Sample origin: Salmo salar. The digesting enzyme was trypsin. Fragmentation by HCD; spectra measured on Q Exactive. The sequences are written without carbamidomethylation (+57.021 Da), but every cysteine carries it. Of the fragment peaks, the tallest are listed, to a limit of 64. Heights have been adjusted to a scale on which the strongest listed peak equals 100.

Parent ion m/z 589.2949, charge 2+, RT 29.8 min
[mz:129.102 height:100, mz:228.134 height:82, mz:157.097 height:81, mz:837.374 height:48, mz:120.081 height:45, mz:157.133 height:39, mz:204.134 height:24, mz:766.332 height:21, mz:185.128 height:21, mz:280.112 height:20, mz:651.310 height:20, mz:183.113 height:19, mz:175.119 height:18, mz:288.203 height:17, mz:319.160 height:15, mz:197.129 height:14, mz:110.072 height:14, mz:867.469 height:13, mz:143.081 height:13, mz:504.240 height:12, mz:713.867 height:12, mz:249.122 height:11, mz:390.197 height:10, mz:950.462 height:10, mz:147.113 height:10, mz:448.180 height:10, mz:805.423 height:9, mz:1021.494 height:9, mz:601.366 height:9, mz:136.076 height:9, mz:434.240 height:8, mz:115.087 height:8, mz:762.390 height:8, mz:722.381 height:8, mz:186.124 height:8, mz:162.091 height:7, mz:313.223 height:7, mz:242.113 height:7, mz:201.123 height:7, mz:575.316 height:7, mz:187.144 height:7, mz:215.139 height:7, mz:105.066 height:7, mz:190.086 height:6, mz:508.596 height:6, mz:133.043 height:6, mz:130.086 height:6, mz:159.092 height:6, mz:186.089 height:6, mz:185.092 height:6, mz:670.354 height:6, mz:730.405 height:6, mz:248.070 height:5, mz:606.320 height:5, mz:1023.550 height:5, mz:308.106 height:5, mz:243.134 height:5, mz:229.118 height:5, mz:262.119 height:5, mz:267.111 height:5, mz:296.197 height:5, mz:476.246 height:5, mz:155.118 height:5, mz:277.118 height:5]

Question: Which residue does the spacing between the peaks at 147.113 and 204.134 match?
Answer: That is a gap of 57.021, so it matches glycine (G) (residue mass 57.021).

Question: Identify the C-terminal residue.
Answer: K = lysine.

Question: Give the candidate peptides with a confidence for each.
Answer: GVALADFNADGK (0.99)

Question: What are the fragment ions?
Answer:
m/z 120.081: Imm-F
m/z 129.102: a2
m/z 130.086: y1-NH3
m/z 147.113: y1
m/z 157.097: b2
m/z 157.133: internal AL-CO
m/z 185.128: internal AL
m/z 186.089: internal NA
m/z 186.124: y2-H2O
m/z 204.134: y2
m/z 228.134: b3
m/z 262.119: internal FN
m/z 319.160: y3
m/z 390.197: y4
m/z 448.180: internal ADFN
m/z 504.240: y5
m/z 651.310: y6
m/z 766.332: y7
m/z 837.374: y8
m/z 950.462: y9
m/z 1021.494: y10
Apparently also in the isolation window: AAVPSGASTGVHEALELR, 3+, precursor 588.98. Ions: b2 143.081, y1 175.119, y2 288.203, y5 601.366, y6 730.405, y7 867.469, y9 1023.550